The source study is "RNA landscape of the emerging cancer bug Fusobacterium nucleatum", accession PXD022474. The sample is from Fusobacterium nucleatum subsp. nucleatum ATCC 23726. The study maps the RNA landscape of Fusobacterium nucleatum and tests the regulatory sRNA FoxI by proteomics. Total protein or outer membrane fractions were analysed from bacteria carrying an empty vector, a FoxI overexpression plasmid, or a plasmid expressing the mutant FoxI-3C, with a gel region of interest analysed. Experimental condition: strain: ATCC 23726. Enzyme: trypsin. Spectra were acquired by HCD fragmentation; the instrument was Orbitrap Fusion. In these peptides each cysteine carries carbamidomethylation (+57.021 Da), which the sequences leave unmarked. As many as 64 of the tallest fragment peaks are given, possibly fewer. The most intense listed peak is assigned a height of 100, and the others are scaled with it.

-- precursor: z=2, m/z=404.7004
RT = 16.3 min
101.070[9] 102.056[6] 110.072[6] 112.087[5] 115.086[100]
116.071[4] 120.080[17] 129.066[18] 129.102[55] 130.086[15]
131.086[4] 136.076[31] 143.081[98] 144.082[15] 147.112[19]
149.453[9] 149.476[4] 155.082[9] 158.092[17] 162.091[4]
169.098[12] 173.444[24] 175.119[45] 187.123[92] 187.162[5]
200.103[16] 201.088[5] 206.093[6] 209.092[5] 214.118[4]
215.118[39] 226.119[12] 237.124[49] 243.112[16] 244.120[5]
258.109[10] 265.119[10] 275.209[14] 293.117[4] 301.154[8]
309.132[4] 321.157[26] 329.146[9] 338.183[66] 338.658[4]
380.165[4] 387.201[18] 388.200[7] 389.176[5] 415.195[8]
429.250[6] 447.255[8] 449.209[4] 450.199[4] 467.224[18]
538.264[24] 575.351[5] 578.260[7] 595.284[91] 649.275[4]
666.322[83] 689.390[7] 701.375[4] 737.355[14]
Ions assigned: int(AG-28) 101.07 | E immonium 102.06 | R-17 immonium 112.09 | a2 115.09 | int(AG) 129.07 | Y immonium 136.08 | b2 143.08 | y1-17 158.09 | y1 175.12 | int(AAG) 200.10 | int(AE) 201.09 | b3 214.12 | int(GAE) 258.11 | y2-17 321.16 | int(AGAE) 329.15 | y2 338.18 | y3-18 449.21 | y3-17 450.20 | y3 467.22 | y4 538.26 | y5-17 578.26 | y5 595.28 | y6 666.32 | y7 737.36
Possible identities: {"AAAGAEYR": 0.99}
Mods: none; Chemical formula: C34H53N11O12; Monoisotopic mass: 807.3875 Da; Intensity explained: 57%; Bond coverage: 7 of 7; From protein: Major outer membrane protein (HMPREF0397_1003, D5RCR8); Position in protein: 334-341; Cleavage: one end was not made by the enzyme; Residues the ladder does not order: none